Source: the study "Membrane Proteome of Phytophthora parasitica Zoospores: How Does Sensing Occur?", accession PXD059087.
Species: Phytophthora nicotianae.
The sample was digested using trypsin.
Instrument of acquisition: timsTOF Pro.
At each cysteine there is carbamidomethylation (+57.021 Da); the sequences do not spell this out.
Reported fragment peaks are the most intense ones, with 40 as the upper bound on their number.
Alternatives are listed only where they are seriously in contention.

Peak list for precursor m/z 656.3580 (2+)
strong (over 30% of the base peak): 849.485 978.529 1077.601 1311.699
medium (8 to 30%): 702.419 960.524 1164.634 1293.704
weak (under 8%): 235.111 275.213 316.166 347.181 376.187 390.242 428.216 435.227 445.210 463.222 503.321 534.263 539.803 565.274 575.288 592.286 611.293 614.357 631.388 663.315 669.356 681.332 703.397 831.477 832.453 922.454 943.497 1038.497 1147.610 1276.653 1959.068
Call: FSVEFAQLDKK
Reliability: very strong
Not ruled out: nothing close
Chemical formula: C61H94N14O18; Cleavages seen: 9 of 10; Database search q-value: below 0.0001; Measured neutral mass: 1310.701 Da
Interpreted peaks: 1311.699 is prec, 978.529 is y8, 1077.601 is y9, 849.485 is y7, 1164.634 is y10, 702.419 is y6, 960.524 is y8-H2O, 631.388 is y5, 316.166 is b3-H2O, 503.321 is y4, 832.453 is y7-NH3, 463.222 is b4, 390.242 is y3, 614.357 is y5-NH3, 275.213 is y2, 1147.610 is y10-NH3, 235.111 is b2, 435.227 is a4, 922.454 is b8, 376.187 is internal VEF, 428.216 is internal AQLD, 831.477 is y7-H2O, 592.286 is b5-H2O, 663.315 is b6-H2O, 681.332 is b6, 445.210 is b4-H2O